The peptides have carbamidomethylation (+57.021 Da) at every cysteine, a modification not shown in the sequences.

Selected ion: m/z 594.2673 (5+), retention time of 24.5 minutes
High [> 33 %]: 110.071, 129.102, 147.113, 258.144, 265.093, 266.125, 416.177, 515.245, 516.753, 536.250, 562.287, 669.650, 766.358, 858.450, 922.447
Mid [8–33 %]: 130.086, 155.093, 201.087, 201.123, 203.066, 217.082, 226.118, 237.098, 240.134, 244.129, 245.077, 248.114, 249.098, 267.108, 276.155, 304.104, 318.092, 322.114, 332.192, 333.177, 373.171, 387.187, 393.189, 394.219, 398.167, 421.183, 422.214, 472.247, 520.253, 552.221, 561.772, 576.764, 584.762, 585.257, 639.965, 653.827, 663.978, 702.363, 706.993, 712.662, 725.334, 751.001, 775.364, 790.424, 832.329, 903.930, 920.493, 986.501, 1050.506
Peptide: [Carbamyl]-DKEVSDDEAEEKEDKEEEKEKEEK
Confidence in the match: 90%
Runners-up: -
Formula: C119H191N31O57 | Intensity explained: 37% | Protein: Heat shock protein HSP 90-alpha (HSP90AA1, P07900) | Protein positions: 227-250 | Organism: Homo sapiens | Neutral mass: 2966.300 Da | Order not fixed by the main ion series: D1-E3, S5-D6, A9-E10, E11-K12, E13-K15, K19-E22
Assignments:
mz,ion
129.102,y1-18
130.086,y1-17
147.113,y1
258.144,y2-18
276.155,y2
318.092,internal-SDD
373.171,internal-KED
387.187,y3-18
393.189,y9^3
398.167,b3-18
416.177,b3
515.245,b4
585.257,b5-17
669.650,y16^3
712.662,y17^3
751.001,y18^3
766.358,y12-18^2
775.364,y12^2
790.424,y6
832.329,b7
903.930,y14^2

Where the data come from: Sample: Homo sapiens. The enzyme used for digestion was trypsin. Fragmentation was carried out by HCD.